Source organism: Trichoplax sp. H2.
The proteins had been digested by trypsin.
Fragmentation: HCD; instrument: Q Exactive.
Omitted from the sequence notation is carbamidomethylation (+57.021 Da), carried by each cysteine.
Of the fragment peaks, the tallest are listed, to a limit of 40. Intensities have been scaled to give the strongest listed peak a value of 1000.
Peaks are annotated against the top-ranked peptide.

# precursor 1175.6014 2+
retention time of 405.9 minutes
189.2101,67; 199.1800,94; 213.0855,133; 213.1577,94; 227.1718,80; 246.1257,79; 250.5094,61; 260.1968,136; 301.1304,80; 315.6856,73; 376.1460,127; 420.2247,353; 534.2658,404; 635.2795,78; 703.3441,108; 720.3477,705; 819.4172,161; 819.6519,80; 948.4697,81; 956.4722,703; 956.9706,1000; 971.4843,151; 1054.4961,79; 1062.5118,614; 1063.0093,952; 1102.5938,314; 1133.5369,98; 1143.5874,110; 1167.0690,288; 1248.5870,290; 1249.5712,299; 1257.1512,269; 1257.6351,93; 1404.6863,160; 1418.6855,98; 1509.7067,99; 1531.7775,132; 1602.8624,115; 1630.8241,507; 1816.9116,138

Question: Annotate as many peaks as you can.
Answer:
260.1968: y2 +IK
420.2247: y3 +C
534.2658: y4 +N
720.3477: y5 +W
819.4172: y6 +V
1102.5938: y9 +GLL
956.4722: y15++
1062.5118: y17++ +PD
227.1718: b2 +IL
1248.5870: b10
1418.6855: b12 +GL
1531.7775: b13 +L
1630.8241: b14 +V
1816.9116: b15 +W
956.9706: b16-H2O++
199.1800: a2
1167.0690: parent-NH3++
213.0855: internal PD
213.1577: internal LV
301.1304: internal WN
376.1460: internal PDY
1063.0093: y17++ isotope

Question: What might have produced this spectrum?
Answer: {"ILPDYPYRDDGLLVWNCIK": "very strong, 99%"}

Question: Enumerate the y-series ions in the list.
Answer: y2, y3, y4, y5, y6, y9, y15 and y17.

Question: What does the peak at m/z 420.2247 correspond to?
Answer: The peak at m/z 420.2247 comes from y3, that is, the last 3 residues (CIK), charge 1+.